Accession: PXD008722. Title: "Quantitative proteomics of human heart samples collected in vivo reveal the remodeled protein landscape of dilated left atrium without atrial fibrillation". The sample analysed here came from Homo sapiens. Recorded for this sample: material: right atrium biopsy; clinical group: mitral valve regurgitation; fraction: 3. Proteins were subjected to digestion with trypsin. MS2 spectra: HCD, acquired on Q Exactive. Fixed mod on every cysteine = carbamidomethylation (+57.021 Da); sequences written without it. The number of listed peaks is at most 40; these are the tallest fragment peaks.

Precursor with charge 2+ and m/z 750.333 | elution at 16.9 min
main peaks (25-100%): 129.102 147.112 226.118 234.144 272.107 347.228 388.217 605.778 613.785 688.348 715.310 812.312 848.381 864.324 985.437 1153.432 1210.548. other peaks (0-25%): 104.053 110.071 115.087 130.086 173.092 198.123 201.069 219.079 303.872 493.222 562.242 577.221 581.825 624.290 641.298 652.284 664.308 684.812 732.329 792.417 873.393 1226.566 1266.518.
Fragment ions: imm. M = 104.053; imm. H = 110.071; y1-H2O = 129.102; y1-NH3 = 130.086; y1 = 147.112; internal-PQ-CO = 198.123; b2-H2O = 201.069; b2 = 219.079; internal-PQ = 226.118; y2 = 234.144; b3-H2O = 272.107; y3 = 347.228; y8++ = 493.222; b10++ = 577.221; y10++ = 605.778; a6 = 624.290; y11++ = 641.298; b6 = 652.284; y12++ = 684.812; y6 = 688.348; b7 = 812.312; y7 = 848.381; y8 = 985.437; b10 = 1153.432; y10 = 1210.548; b11 = 1266.518
Plausible peptides: {"MSAPQHCPEDISK": "99%"}
PTMs: only the fixed ones; Chemical formula: C61H98N18O22S2; Monoisotopic mass: 1498.6544 Da; Bond coverage: 9 of 12; Protein match: Tyrosine-protein kinase Fer (FER, P16591); Taxon: Homo sapiens; Measured neutral mass: 1498.651 Da